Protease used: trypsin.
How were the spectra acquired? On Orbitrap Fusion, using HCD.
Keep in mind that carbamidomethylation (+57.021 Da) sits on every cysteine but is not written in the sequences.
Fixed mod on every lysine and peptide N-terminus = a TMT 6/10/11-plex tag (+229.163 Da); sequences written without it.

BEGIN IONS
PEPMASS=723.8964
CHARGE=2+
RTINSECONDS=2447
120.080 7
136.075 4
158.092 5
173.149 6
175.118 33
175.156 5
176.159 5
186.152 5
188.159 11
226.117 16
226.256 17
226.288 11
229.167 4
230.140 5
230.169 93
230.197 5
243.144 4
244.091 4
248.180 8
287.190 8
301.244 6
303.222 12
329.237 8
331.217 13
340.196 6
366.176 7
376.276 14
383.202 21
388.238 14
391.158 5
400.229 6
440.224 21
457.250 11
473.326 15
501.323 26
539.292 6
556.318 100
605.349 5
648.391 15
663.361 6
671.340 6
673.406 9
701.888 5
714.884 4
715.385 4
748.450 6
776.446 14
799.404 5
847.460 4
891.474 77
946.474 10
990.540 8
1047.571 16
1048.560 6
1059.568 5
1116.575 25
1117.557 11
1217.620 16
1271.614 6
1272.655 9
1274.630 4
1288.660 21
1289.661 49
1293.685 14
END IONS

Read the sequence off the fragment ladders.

The uncharged mass of the precursor at m/z 723.8964 (2+) is 1445.778 Da.

y series, read from the C-terminus, beginning at water plus a proton (19.018):
y1 175.118: +156.100 = R
y3 400.229: +225.111 = tentatively P + Q, order unknown
y4 457.250: +57.021 = G
y5 556.318: +99.068 = V
y6 671.340: +115.022 = D
y7 799.404: +128.064 = Q
y8 946.474: +147.070 = F
y10 1116.575: +170.101 = tentatively A + V, or G + L/I, order unknown
What remains between the final y ion and the whole peptide (MH+)? 330.21 = T with the terminal +229.16

Stepping through the b ions from the N-terminus, beginning from a proton (1.007):
b1 331.217: +330.210 = T with the terminal +229.16
b2 388.238: +57.021 = G
b3 501.323: +113.085 = L/I
b4 648.391: +147.068 = F
b5 776.446: +128.055 = Q
b6 891.474: +115.028 = D
b7 990.540: +99.066 = V
b8 1047.571: +57.031 = G
The last b ion falls 381.20 short of MH+ minus water, which corresponds to residues not identified by this step

Together the steps give TGLFQDVG<225.111>R, with each open stretch written as its mass. L stands for leucine or isoleucine, which have the same mass.

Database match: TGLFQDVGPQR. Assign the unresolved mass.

225.111: PQ, 225.111 by calculation
Total: 1445.783 Da calculated, 1445.778 Da from the precursor.

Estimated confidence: high, 99%
Identified fragments: 120.080 [imm(F)] | 158.092 [y1-NH3+] | 175.118 [y1+] | 226.117 [internal PQ] | 230.169 [intact tag] | 244.091 [internal QD] | 303.222 [a1+] | 331.217 [b1+] | 383.202 [y3-NH3+] | 388.238 [b2+] | 391.158 [internal FQD] | 400.229 [y3+] | 440.224 [y4-NH3+] | 457.250 [y4+] | 473.326 [a3+] | 501.323 [b3+] | 539.292 [y5-NH3+] | 556.318 [y5+] | 648.391 [b4+] | 671.340 [y6+] | 714.884 [precursor-H2O++] | 715.385 [precursor-NH3++] | 748.450 [a5+] | 776.446 [b5+] | 799.404 [y7+] | 891.474 [b6+] | 946.474 [y8+] | 990.540 [b7+] | 1047.571 [b8+] | 1116.575 [y10+]